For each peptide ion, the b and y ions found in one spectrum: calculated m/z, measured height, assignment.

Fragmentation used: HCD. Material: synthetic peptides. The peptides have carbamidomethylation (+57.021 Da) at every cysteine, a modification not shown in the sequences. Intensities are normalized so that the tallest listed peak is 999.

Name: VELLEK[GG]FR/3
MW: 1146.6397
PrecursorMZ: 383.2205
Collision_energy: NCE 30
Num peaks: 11
175.119 230 y1
229.118 679 b2
282.666 20 y3^2
322.187 480 y2
342.202 140 b3
403.730 70 y5^2
455.286 20 b4
487.271 70 b7^2
564.325 460 y3
693.368 999 y4
806.452 579 y5

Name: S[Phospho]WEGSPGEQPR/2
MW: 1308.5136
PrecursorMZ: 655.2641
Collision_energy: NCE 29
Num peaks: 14
175.119 30 y1
272.172 120 y2
342.177 120 y6^2
354.085 130 b2
400.230 90 y3
483.128 90 b3
571.765 40 y10^2
586.294 70 y5
627.181 20 b5
683.347 999 y6
770.379 160 y7
827.401 789 y8
956.443 290 y9
1142.522 20 y10

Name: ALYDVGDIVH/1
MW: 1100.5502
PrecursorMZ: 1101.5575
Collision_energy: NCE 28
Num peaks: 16
156.077 579 y1
185.128 120 b2
255.145 350 y2
348.192 60 b3
368.229 310 y3
463.219 500 b4
483.256 110 y4
540.278 589 y5
562.287 370 b5
619.309 120 b6
639.346 559 y6
734.336 999 b7
754.373 240 y7
847.420 749 b8
917.436 230 y8
946.488 440 b9

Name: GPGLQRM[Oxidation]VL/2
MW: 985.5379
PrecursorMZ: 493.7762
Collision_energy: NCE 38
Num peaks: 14
132.102 173 y1
155.081 980 b2
212.103 999 b3
231.170 58 y2
325.187 96 b4
378.206 19 y3
378.695 58 b7^2
465.266 135 y8^2
534.307 154 y4
662.365 423 y5
756.382 77 b7
775.449 135 y6
832.471 538 y7
855.451 19 b8